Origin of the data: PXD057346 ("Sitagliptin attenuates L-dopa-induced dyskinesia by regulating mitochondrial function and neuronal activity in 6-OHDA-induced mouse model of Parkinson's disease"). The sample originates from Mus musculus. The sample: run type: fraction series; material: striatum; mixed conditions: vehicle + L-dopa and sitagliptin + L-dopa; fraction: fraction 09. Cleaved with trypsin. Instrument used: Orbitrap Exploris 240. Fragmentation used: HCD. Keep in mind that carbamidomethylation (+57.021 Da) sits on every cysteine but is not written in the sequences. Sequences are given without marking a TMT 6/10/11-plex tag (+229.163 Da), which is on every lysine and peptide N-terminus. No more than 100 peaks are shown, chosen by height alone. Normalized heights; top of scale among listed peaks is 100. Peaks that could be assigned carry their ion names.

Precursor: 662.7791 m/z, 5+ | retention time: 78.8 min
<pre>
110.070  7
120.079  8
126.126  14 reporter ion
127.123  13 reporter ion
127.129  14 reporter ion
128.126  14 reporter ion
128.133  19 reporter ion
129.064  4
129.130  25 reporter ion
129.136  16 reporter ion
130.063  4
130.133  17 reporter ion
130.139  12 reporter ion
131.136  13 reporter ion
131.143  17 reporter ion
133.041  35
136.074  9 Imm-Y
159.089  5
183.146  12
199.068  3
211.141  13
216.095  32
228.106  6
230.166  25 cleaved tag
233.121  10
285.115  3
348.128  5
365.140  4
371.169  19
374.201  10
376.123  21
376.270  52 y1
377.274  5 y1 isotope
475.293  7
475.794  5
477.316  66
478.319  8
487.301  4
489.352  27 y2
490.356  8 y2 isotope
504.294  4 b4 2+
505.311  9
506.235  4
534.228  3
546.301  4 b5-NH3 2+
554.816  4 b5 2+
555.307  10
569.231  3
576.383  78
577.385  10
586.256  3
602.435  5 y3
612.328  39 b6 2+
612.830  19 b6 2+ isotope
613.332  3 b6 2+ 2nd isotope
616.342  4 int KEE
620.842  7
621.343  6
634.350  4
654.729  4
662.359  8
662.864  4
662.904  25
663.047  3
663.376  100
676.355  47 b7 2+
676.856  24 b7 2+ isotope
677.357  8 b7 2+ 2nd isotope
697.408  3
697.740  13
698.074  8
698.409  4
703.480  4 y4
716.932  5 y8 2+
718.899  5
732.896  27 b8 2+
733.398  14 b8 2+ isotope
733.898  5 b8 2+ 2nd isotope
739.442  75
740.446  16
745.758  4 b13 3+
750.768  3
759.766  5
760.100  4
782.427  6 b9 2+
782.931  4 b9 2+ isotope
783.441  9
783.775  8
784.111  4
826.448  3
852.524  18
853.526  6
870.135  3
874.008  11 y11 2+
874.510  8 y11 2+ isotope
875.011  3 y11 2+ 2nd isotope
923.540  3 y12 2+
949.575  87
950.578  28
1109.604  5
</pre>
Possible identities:
#1 YKQETDQLVSNLKEENTLLK [confident]
Modifications: only the fixed ones | Elemental formula: C136[13C]16H253N31[15N]4O45 | Theoretical neutral mass: 3308.9003 Da | Backbone bonds with an ion: 12 of 19 | Protein match: Unconventional myosin-Va (Myo5a, Q99104) | Position in protein: 1016-1035 | Taxon: Mus musculus | Order not fixed by the main ion series: Y1-E4, S10-L12, E14-N16